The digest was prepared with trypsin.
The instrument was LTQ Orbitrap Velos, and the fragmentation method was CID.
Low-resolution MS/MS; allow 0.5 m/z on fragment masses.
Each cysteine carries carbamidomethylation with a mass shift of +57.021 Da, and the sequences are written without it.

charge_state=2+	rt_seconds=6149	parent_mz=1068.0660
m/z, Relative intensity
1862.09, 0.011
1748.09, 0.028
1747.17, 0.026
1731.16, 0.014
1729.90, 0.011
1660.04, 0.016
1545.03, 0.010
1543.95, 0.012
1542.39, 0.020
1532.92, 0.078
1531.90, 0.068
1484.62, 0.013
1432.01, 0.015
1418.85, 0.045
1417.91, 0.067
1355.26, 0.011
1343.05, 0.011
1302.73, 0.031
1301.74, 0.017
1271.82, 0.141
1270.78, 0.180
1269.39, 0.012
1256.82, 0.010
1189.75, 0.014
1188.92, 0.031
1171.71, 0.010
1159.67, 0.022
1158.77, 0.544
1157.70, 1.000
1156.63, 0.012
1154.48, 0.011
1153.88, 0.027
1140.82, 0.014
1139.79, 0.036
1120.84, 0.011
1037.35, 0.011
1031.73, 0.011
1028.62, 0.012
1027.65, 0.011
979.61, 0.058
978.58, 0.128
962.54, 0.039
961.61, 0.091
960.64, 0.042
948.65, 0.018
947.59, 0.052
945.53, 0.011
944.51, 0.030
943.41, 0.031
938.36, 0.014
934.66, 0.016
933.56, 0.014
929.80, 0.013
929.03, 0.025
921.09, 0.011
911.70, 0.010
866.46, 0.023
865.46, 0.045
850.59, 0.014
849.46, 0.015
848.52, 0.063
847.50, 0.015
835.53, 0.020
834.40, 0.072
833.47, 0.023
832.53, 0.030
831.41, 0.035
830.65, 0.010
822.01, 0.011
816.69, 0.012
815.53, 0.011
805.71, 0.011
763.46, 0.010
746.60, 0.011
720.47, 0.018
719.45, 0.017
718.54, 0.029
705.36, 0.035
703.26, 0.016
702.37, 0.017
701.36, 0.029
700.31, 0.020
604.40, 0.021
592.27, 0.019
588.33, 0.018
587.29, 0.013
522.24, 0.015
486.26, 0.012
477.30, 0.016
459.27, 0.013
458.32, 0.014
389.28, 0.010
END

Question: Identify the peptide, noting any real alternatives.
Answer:
1) FIQSQNFIPLLEIDTTGAK, 0.90

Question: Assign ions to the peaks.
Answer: 705.36 y7, 834.40 y8, 947.59 y9, 1157.70 y11, 1270.78 y12, 1417.91 y13, 1531.90 y14, 604.40 b5, 718.54 b6, 865.46 b7, 978.58 b8, 1139.79 y11-H2O, 929.03 y17-H2O^2, 700.31 b6-H2O, 701.36 b6-NH3, 848.52 b7-NH3, 960.64 b8-H2O, 961.61 b8-NH3, 702.37 b6-NH3 M+1, 719.45 b6 M+1, 835.53 y8 M+1, 849.46 b7-NH3 M+1, 866.46 b7 M+1, 948.65 y9 M+1, 962.54 b8-NH3 M+1, 979.61 b8 M+1, 1140.82 y11-H2O M+1, 1158.77 y11 M+1, 1271.82 y12 M+1, 1418.85 y13 M+1, 1532.92 y14 M+1